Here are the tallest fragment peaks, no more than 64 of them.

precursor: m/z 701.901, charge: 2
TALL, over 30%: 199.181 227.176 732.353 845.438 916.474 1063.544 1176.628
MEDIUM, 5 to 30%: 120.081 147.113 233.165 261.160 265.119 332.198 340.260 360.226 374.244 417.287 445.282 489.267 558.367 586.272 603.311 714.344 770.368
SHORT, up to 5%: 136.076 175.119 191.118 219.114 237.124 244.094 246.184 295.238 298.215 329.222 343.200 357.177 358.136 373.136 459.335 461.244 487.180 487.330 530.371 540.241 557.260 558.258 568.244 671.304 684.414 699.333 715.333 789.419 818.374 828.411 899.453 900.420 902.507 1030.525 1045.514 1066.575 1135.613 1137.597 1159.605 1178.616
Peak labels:
m/z 147.113: y1
m/z 246.184: y2
m/z 360.226: y3
m/z 489.267: y4
m/z 603.311: y5
m/z 732.353: y6
m/z 845.438: y7
m/z 916.474: y8
m/z 1063.544: y9
m/z 1176.628: y10
m/z 227.176: b2
m/z 340.260: b3
m/z 487.330: b4
m/z 558.367: b5
m/z 343.200: y3-NH3
m/z 714.344: y6-H2O
m/z 715.333: y6-NH3
m/z 828.411: y7-NH3
m/z 899.453: y8-NH3
m/z 1159.605: y10-NH3
m/z 199.181: a2
m/z 459.335: a4
m/z 530.371: a5
m/z 191.118: int FA-CO
m/z 219.114: int FA
m/z 233.165: int LF-CO
m/z 244.094: int EN
m/z 261.160: int LF
m/z 332.198: int LFA
m/z 357.177: int IEN
m/z 358.136: int NEN
m/z 373.136: int ENE
m/z 374.244: int ILF
m/z 445.282: int ILFA
m/z 461.244: int FAIE
m/z 487.180: int ENEN
m/z 120.081: imm F
ID: LILFAIENENVK (0.99)
Monoisotopic mass: 1401.7868 Da; Intensity explained: 90%; Cleavages seen: 10 of 11; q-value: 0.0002; Source protein: Epimerase family protein SDR39U1 isoform X1 (LOC113496065, A0A7E5VRH2); Residues: 208-219; Species: Trichoplusia ni; Observed mass: 1401.787 Da; Order not fixed by the main ion series: none

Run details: Species in the dataset: Spodoptera frugiperda and Trichoplusia ni. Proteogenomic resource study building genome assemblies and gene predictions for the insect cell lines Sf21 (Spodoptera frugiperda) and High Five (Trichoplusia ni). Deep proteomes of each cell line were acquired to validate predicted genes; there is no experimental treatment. Experimental condition: strain: High Five; material: cells; extract: tryptic peptides, high pH reversed-phase prefractionated; method: MaxQuant Andromeda peak list, HCD FTMS. Cleaved with trypsin. Processing: isotope clusters collapsed and converted to charge 1; other peaks left as measured.